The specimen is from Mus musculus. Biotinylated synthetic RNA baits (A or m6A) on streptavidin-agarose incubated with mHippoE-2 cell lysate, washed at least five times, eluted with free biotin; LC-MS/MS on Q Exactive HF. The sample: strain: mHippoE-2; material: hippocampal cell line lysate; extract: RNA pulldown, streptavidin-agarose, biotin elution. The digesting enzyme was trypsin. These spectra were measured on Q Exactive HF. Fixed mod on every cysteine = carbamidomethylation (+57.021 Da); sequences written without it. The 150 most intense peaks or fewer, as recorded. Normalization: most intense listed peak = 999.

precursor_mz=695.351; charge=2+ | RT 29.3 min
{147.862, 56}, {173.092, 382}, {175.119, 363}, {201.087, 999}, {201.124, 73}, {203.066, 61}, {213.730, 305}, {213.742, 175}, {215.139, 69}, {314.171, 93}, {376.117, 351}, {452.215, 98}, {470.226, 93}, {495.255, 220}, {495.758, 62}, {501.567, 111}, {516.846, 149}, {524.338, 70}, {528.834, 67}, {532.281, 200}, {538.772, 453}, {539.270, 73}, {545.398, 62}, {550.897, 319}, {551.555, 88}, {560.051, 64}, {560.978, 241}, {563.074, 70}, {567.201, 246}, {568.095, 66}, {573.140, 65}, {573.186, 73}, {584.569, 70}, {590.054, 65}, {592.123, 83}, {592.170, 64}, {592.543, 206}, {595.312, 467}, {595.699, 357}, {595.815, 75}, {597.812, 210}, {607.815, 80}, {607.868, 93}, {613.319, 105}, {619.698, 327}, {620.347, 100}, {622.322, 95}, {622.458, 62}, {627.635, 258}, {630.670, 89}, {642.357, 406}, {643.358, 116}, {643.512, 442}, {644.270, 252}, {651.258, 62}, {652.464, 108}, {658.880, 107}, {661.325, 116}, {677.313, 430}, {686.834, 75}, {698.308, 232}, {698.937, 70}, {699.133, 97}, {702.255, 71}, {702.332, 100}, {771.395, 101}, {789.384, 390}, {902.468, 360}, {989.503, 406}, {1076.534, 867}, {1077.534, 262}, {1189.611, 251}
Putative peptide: AEISSIQENKDR (prob. 99%)
Modified residues: none
Chemical formula: C56H96N18O23
Calculated mass: 1388.6896 Da
Bonds covered: 8 of 11
Source protein: Ankycorbin (Rai14, Q9EP71)
Position in protein: 314-325
Protein's organism: Mus musculus
Neutral mass: 1388.687 Da
Order taken from the database: A1-E2, N9-D11
Peak annotations:
y1+	175.119
y4+	532.281
y5+	661.325
y6+	789.384
y7+	902.468
y8+	989.503
y8++	495.255
y9+	1076.534
y9++	538.772
y10+	1189.611
y10++	595.312
b2+	201.087
b3+	314.171
b5-H2O+	470.226
a2+	173.092
precursor-NH3++	686.834
internal IS	201.124
y8++ isotope	495.758
y9++ isotope	539.270
y10++ isotope	595.815
y9+ isotope	1077.534